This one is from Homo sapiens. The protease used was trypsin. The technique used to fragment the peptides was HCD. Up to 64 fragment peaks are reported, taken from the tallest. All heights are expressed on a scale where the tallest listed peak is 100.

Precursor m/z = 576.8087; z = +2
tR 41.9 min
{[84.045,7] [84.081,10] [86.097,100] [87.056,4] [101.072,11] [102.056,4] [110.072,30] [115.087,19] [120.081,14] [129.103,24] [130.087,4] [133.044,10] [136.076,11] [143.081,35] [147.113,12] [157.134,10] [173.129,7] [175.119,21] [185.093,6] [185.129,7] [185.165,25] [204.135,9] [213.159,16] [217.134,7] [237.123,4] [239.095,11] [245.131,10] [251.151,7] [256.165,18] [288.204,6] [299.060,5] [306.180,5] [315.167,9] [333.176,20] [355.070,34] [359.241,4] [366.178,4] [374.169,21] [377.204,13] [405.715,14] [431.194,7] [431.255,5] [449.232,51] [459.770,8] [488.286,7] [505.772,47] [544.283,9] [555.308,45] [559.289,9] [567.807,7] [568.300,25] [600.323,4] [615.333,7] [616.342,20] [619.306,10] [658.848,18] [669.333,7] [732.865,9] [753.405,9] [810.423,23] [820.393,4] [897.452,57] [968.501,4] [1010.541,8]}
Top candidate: (carb)-VISGHQEALR (prob. 0.99)
Mods: carbamylation on the N-terminus
Formula: C48H81N17O16
Monoisotopic mass: 1151.6047 Da
Precursor mass error: -1.6 ppm
Bonds covered: 9 of 9
Protein's organism: Homo sapiens
Peak assignments:
mz,ion
84.045,imm(E-H2O)
86.097,imm(L/I)
101.072,imm(Q)
102.056,imm(E)
110.072,imm(H)
115.087,a1
143.081,b1
157.134,internal AL-CO
175.119,y1
185.129,internal AL
256.165,b2
288.204,y2
333.176,b6++
359.241,y3
377.204,y6++
405.715,y7++
449.232,y8++
488.286,y4
505.772,y9++
567.807,p-H2O++
568.300,p-NH3++
616.342,y5
753.405,y6
810.423,y7
897.452,y8
1010.541,y9